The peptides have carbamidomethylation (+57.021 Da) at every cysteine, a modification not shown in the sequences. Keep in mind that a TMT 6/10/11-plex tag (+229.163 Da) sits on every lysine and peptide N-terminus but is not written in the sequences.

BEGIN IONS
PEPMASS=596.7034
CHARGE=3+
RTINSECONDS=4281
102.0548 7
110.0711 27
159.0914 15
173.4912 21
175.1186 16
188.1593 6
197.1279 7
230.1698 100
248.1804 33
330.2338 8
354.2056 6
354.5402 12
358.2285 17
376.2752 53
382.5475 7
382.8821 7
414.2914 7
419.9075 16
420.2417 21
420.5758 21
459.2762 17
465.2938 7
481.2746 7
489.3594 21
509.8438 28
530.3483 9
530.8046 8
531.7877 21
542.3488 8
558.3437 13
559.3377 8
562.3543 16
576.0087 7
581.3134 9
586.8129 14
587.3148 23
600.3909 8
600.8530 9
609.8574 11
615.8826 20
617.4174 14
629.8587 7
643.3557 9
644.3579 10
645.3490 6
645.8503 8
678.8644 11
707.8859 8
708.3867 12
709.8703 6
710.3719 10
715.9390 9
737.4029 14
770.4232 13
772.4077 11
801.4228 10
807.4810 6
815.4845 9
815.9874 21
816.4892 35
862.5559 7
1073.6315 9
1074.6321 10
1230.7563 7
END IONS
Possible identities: {"QTVPDKVWK": "99%"}
Chemical formula: C75[13C]12H141N16[15N]3O20
Precursor error: -1.7 ppm
Backbone bonds with an ion: 6 of 8
Precursor neutral mass: 1787.088 Da
Peak annotations:
mz,ion
376.2752,y1
562.3543,y2
509.8438,y4^2
1230.7563,y6
615.8826,y6^2
715.9390,y8^2
358.2285,b1
459.2762,b2
558.3437,b3
770.4232,b5
330.2338,a1
530.3483,a3
159.0914,W immonium
230.1698,cleaved tag

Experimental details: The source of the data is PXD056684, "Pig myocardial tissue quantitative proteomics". The analysed material came from Sus scrofa domesticus. Conditions of this sample: strain: Large White; material: myocardial tissue. The proteins had been digested by trypsin. Fragmentation by HCD; spectra measured on Orbitrap Fusion.